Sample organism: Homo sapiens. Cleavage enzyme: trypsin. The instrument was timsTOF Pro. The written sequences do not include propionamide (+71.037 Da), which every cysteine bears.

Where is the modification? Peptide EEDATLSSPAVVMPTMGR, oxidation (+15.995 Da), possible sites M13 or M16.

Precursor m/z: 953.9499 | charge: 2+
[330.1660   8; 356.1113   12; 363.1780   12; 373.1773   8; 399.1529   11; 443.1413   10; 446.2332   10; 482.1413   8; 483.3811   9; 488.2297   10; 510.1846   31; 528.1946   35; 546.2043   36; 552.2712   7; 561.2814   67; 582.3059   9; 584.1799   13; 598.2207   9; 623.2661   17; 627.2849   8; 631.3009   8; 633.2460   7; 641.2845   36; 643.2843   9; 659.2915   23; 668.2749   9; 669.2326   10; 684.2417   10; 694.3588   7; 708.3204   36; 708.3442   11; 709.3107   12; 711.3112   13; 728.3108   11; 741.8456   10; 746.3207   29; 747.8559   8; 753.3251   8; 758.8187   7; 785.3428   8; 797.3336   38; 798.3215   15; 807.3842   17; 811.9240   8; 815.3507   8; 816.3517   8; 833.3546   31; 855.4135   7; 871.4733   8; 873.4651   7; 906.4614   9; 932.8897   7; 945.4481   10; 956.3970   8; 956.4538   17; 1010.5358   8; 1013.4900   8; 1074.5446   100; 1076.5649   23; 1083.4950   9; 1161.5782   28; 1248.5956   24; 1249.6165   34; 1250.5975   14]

Site: M13. Peptide: EEDATLSSPAVVM[+15.9949]PTMGR. Placement on M13 fits y3 at 363.1780 and y5 at 561.2814; placement on M16 does not.

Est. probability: 99%
Assignments: b3-H2O 356.1113 | y3 363.1780 | b5-H2O 528.1946 | b5 546.2043 | y5 561.2814 | b6-H2O 641.2845 | b6 659.2915 | y6 708.3204 | b7-H2O 728.3108 | b7 746.3207 | y7 807.3842 | b8-H2O 815.3507 | b8 833.3546 | y8 906.4614 | y10 1074.5446 | y11 1161.5782 | y12 1248.5956